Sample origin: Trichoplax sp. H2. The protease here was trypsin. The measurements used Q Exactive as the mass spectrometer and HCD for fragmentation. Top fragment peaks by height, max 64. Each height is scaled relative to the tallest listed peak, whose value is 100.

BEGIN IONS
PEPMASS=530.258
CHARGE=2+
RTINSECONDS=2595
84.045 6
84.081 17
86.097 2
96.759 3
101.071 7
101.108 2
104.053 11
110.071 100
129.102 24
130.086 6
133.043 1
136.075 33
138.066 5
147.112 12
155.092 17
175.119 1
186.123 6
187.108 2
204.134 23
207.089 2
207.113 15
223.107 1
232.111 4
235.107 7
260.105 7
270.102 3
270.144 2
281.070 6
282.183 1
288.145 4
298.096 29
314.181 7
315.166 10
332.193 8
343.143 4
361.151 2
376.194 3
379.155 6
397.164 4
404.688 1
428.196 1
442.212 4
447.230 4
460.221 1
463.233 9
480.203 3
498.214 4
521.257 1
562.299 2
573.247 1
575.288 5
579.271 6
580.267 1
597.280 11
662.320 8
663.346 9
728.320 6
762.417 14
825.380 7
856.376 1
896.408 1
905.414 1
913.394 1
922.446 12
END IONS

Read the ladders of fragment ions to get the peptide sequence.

Precursor m/z 530.258, charge 2+, neutral mass 1058.501 Da.

y series from the C-terminal end, starting value H2O + H+ (19.018):
y1 147.112: +128.094 = K
y2 204.134: +57.022 = G
y3 332.193: +128.059 = Q
y4 463.233: +131.040 = M
y5 562.299: +99.066 = V
y6 663.346: +101.047 = T
y7 762.417: +99.071 = V
y8 922.446: +160.029 = C(+57.02)
The gap from the last y ion to the whole peptide (MH+) is 137.06, which corresponds to H

b-ion series, N-terminus onward, starting at 1.007 (a proton):
b2 298.096: +297.089 = a mass that would fit C(+57.02) + H
b3 397.164: +99.068 = V
b4 498.214: +101.050 = T
b5 597.280: +99.066 = V
b6 728.320: +131.040 = M
b7 856.376: +128.056 = Q
b8 913.394: +57.018 = G
Last b -> MH+ - H2O (whole peptide): 128.10 = K

matched_peptide = HC[+57.0215]VTVMQGK; calculated_mass = 1058.500 Da.

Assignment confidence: 99%
Fragment annotation: Imm-Q-NH3 84.05, Imm-K-NH3 84.08, Imm-Q 101.07, Imm-K 101.11, Imm-M 104.05, Imm-H 110.07, y(1)-H2O 129.10, y(1)-NH3 130.09, Imm-C(cam) 133.04, y(1) 147.11, y(2)-H2O 186.12, y(2)-NH3 187.11, y(2) 204.13, internal C[+57.0215]V-CO 232.11, internal C[+57.0215]V 260.11, a(2) 270.10, b(2) 298.10, y(3)-H2O 314.18, y(3)-NH3 315.17, y(3) 332.19, internal C[+57.0215]VT-H2O 343.14, internal C[+57.0215]VT 361.15, b(3)-H2O 379.16, b(3) 397.16, internal C[+57.0215]VTV 460.22, y(4) 463.23, b(4)-H2O 480.20, b(4) 498.21, y(5) 562.30, b(5)-H2O 579.27, b(5) 597.28, y(6) 663.35, b(6) 728.32, y(7) 762.42, b(7) 856.38, y(8)-NH3 905.41, b(8) 913.39, y(8) 922.45
Further peaks fit a co-eluting peptide: YAYSQASNR (2+), giving y(1) 175.12, b(2) 235.11, y(3) 376.19, y(4) 447.23, y(5) 575.29, y(6) 662.32, y(7) 825.38